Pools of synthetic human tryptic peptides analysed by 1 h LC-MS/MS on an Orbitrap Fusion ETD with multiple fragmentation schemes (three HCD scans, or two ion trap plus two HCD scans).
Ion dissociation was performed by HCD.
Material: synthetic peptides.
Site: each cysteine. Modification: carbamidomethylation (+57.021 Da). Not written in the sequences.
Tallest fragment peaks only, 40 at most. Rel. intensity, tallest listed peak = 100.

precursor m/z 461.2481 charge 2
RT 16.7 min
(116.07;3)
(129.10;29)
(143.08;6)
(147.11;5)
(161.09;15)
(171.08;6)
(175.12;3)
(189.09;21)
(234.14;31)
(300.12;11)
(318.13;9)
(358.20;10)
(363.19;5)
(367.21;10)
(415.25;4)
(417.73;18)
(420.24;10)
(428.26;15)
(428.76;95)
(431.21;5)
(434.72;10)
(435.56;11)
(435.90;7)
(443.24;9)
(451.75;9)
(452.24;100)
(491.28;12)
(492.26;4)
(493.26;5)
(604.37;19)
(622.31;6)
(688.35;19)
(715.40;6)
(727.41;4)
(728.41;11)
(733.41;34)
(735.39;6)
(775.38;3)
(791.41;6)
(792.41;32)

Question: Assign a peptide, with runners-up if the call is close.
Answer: STELKESK
Estimated probability: 99%
Runners-up: none found

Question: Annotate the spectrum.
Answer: 147.11 = y1 | 234.14 = y2 | 363.19 = y3 | 491.28 = y4 | 604.37 = y5 | 733.41 = y6 | 367.21 = y6^2+ | 417.73 = y7^2+ | 189.09 = b2 | 318.13 = b3 | 431.21 = b4 | 688.35 = b6 | 775.38 = b7 | 129.10 = y1-H2O | 715.40 = y6-H2O | 358.20 = y6-H2O^2+ | 171.08 = b2-H2O | 300.12 = b3-H2O | 161.09 = a2 | 452.24 = parent-H2O^2+

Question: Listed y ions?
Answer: y1, y2, y3, y4, y5, y6 and y7.

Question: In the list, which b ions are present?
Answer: b2, b3, b4, b6 and b7.

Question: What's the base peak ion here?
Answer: The signal at m/z 452.24 corresponds to parent-H2O^2+, namely the whole peptide after loss of water.